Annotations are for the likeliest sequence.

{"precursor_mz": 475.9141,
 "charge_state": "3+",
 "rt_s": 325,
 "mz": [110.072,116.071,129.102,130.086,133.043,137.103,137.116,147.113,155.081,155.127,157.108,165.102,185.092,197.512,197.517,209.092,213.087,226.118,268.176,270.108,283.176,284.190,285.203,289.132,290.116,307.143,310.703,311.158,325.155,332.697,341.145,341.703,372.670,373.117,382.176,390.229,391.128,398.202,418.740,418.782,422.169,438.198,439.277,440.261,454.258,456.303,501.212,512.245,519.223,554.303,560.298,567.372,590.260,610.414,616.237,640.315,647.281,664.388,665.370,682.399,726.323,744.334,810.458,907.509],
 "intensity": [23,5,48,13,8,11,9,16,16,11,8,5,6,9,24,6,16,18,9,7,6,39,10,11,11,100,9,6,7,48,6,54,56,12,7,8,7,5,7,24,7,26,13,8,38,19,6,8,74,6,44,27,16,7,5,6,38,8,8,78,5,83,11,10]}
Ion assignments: 147.113 = y1 +K; 307.143 = y2 +C[+57.0215]; 422.169 = y3 +D; 519.223 = y4 +P; 590.260 = y5 +A; 647.281 = y6 +G; 744.334 = y7 +P; 372.670 = y7(2+); 285.203 = b2 +RK; 439.277 = b4 +PG; 567.372 = b5 +K; 284.190 = b5(2+); 682.399 = b6 +D; 341.703 = b6(2+); 390.229 = b7(2+) +P; 418.740 = b8(2+) +G; 907.509 = b9 +A; 454.258 = b9(2+); 560.298 = b11(2+) +PD; 640.315 = b12(2+) +C[+57.0215]; 129.102 = y1-H2O; 130.086 = y1-NH3; 289.132 = y2-H2O; 290.116 = y2-NH3; 501.212 = y4-H2O; 726.323 = y7-H2O; 268.176 = b2-NH3; 664.388 = b6-H2O; 665.370 = b6-NH3; 332.697 = b6-H2O(2+); 155.081 = int PG; 185.092 = int DP-CO; 213.087 = int DP; 226.118 = int PGA; 270.108 = int DPG; 283.176 = int KPG; 341.145 = int DPGA; 373.117 = int PDC[+57.0215]; 398.202 = int PGKD; 438.198 = int PGAPD; 133.043 = imm C(cam)
Hits: {"RKPGKDPGAPDC[+57.0215]K": "99%"}
PTMs: carbamidomethylation on C12; Precursor error: +0.7 ppm; Share of listed intensity explained: 81%; Bond coverage: 10 of 12; Precursor neutral mass: 1424.720 Da

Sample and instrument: Organism(s): Homo sapiens. Experimental condition: strain: HEK293; material: cells; method: SILAC labelling; fraction: 03. The digestion used trypsin. Fragmented by HCD.